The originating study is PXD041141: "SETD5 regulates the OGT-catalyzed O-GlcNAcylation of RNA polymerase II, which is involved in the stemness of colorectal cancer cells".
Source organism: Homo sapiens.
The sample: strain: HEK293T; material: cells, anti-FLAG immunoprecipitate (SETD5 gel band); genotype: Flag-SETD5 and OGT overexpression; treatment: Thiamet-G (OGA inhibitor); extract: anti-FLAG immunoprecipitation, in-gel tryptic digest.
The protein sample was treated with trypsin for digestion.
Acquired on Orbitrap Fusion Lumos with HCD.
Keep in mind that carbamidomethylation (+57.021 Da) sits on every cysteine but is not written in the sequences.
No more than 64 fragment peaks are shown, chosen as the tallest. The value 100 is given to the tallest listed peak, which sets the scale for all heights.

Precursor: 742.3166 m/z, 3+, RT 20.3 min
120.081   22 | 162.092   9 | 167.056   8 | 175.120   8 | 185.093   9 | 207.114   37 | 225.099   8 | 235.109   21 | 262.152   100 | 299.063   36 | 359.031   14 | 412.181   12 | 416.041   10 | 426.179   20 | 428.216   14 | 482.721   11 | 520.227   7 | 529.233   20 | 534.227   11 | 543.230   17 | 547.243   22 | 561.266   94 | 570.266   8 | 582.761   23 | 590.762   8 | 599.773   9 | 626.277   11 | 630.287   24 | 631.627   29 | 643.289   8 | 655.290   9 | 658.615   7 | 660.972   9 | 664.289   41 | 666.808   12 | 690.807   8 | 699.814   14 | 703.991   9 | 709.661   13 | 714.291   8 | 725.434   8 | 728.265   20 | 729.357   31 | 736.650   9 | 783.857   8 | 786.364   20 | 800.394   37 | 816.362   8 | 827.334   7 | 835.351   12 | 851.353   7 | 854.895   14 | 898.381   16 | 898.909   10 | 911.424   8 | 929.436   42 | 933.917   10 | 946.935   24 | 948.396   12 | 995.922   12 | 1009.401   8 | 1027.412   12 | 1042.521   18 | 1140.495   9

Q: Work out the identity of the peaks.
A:
- 175.120: y1 +R
- 262.152: y2 +S
- 561.266: y5 +PSD
- 728.265: y6 +S(+79.97)
- 827.334: y7 +V
- 1027.412: y9 +EA
- 1140.495: y10 +L
- 835.351: y15++
- 995.922: y18++ +PSH
- 235.109: b2 +FS
- 643.289: b6
- 948.396: b9 +SMS
- 543.230: b10++ +H
- 599.773: b11++ +L
- 664.289: b12++ +E
- 699.814: b13++ +A
- 630.287: y6-H3PO4
- 729.357: y7-H3PO4
- 800.394: y8-H3PO4
- 929.436: y9-H3PO4
- 1009.401: y9-H2O
- 1042.521: y10-H3PO4
- 786.364: y15-H3PO4++
- 854.895: y16-H3PO4++
- 946.935: y18-H3PO4++
- 534.227: b10-H2O++
- 590.762: b11-H2O++
- 655.290: b12-H2O++
- 690.807: b13-H2O++
- 783.857: b15-H3PO4++
- 207.114: a2
- 709.661: p-H3PO4+++
- 736.650: p-NH3+++
- 185.093: internal SP
- 225.099: internal SH
- 120.081: Imm-F

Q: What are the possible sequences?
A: FSPSHSSMSHLEAVS(+79.97)PSDSR 99%

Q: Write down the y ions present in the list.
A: y1, y2, y5, y6, y7, y9, y10, y15 and y18.

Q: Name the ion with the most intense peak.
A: The m/z 262.152 peak is y2, meaning the last 2 residues (SR), charge 1+.

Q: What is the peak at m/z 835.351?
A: m/z 835.351, ion y15++, the last 15 residues (SSMSHLEAVSPSDSR), charge 2+.